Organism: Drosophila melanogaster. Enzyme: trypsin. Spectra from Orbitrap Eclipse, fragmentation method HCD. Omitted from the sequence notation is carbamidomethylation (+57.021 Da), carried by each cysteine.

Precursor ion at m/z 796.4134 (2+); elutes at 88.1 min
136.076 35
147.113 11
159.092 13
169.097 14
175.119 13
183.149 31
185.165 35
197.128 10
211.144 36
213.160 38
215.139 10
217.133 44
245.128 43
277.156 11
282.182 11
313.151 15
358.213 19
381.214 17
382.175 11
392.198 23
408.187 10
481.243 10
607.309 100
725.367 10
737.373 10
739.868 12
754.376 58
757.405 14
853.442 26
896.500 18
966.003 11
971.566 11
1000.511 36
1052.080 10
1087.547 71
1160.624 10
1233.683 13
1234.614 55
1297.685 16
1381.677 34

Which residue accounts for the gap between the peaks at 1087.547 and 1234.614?
The match is phenylalanine (F): gap 147.067, residue mass 147.068.

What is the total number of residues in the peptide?
Number of residues: 13.

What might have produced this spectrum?
LPFFSFVFPESFK
Conf.: 0.99

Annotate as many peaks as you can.
147.11 (y1), 183.15 (a2), 211.14 (b2), 217.13 (int. PF-CO), 245.13 (int. PF), 277.16 (y2-NH3), 358.21 (b3), 381.21 (y3), 382.18 (int. FFS), 392.20 (int. PFF), 481.24 (int. FSFV), 607.31 (y5), 725.37 (int. PFFSFV), 739.87 (y12(2+)), 754.38 (y6), 853.44 (y7), 1000.51 (y8), 1087.55 (y9), 1234.61 (y10), 1381.68 (y11)

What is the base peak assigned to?
That's y5 at m/z 607.309, in other words the last 5 residues (PESFK), charge 1+.

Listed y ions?
y1, y3, y5, y6, y7, y8, y9, y10, y11 and y12.

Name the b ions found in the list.
b2 and b3.

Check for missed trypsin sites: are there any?
No missed cleavages.